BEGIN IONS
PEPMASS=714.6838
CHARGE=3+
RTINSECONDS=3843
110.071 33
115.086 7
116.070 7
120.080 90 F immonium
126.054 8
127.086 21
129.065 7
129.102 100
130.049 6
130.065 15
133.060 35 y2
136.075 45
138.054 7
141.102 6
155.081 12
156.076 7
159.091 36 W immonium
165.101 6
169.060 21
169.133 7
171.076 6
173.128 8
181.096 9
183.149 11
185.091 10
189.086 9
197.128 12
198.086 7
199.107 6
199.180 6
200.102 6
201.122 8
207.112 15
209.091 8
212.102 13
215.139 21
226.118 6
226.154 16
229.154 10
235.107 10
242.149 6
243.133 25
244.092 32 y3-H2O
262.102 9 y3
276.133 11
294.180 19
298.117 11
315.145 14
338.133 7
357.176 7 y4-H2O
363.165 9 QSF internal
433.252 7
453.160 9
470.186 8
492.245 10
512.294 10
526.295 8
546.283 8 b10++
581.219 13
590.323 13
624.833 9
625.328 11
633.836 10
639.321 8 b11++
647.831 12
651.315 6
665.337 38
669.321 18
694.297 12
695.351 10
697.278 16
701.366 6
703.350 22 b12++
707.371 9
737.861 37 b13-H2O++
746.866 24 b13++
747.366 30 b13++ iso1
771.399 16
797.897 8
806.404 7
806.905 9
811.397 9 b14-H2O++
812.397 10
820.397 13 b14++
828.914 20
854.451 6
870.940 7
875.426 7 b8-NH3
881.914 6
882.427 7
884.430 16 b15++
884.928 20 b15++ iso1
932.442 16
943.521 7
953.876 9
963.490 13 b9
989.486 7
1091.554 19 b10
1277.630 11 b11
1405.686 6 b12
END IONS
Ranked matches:
#1 (pyro)-QDPKGNRIAQWQSFQLEGG (99%)
Mods: cyclisation to pyroglutamate on the N-terminus; Calculated mass: 2141.0290 Da; Cleavages seen: 9 of 18; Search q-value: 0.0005; Source protein: Alpha-2-macroglobulin (A2M, P01023); Protein positions: 168-186; Taxon: Homo sapiens; Precursor neutral mass: 2141.030 Da; Order not fixed by the main ion series: Q1-A9

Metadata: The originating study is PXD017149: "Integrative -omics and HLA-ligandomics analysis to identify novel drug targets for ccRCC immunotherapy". Sample origin: Homo sapiens. Sample conditions: material: tumor tissue; clinical group: clear cell renal cell carcinoma; extract: HLA class II peptides (Tü39 and L243 immunoprecipitation). Protease treatment was omitted before the peptides were measured. The peptide ions were fragmented by HCD; the mass spectrometer was LTQ Orbitrap.